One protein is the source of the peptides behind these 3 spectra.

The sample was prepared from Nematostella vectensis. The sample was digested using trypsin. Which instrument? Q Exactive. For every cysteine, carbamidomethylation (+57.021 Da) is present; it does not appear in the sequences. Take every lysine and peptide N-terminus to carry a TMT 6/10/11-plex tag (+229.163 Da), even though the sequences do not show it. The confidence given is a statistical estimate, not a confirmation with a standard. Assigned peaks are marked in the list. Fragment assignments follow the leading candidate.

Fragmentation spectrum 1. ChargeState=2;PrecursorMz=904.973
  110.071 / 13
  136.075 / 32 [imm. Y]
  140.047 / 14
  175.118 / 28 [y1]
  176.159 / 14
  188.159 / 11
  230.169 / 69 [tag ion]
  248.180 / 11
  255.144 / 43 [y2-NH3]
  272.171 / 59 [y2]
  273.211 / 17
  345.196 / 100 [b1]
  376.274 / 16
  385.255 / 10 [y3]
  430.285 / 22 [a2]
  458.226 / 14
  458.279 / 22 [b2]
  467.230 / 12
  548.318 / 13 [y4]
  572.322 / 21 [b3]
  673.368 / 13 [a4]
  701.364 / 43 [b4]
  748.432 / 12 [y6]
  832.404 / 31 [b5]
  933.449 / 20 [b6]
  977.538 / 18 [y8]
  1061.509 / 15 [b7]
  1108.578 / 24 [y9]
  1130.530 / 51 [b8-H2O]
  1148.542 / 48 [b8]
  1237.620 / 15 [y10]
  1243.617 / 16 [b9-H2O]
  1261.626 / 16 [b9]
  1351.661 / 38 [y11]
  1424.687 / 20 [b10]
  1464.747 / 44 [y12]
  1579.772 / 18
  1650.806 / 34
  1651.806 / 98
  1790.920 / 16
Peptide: DINEMTQSIYIPR (0.99)

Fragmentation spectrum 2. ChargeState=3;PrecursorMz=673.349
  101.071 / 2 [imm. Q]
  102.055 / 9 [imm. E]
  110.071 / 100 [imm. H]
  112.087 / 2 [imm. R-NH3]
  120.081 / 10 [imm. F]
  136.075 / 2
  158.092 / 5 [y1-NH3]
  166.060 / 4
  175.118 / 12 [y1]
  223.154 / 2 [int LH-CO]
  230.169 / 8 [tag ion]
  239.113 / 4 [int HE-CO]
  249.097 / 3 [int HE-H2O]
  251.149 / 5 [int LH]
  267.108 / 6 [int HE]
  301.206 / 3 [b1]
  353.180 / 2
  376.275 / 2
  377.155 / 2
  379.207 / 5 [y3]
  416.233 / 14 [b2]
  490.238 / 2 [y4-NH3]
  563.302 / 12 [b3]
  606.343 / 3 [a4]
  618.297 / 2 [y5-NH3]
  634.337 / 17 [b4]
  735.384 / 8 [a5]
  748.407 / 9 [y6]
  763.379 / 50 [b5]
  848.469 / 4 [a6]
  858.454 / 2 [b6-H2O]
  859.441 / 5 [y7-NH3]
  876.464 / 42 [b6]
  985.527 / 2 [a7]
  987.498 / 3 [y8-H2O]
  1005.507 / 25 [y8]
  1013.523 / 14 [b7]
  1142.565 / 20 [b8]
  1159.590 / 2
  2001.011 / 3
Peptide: ADFAELHEQLQQGFR (0.99)

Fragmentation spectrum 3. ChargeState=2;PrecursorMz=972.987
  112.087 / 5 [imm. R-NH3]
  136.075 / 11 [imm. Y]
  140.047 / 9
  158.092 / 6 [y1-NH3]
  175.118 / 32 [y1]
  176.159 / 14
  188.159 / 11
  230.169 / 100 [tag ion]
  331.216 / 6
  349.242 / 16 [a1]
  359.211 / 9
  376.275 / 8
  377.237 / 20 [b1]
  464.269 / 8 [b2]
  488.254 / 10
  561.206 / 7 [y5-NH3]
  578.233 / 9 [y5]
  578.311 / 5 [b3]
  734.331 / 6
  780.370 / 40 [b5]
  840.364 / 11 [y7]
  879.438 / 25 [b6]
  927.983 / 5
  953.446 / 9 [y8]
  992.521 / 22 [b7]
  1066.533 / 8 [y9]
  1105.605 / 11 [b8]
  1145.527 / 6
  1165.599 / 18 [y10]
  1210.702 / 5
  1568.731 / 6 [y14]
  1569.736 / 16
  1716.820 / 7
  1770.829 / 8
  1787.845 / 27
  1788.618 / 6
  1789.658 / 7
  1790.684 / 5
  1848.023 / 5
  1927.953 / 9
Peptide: FSNSDVIIYVGCGER (0.99)

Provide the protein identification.
H(+)-transporting two-sector ATPase (NEMVEDRAFT_v1g246966, A7SRN1).

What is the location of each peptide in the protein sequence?
DINEMTQSIYIPR (107-119), FSNSDVIIYVGCGER (264-278), ADFAELHEQLQQGFR (597-611).

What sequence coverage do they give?
That is 43 of 615 residues, so 7%.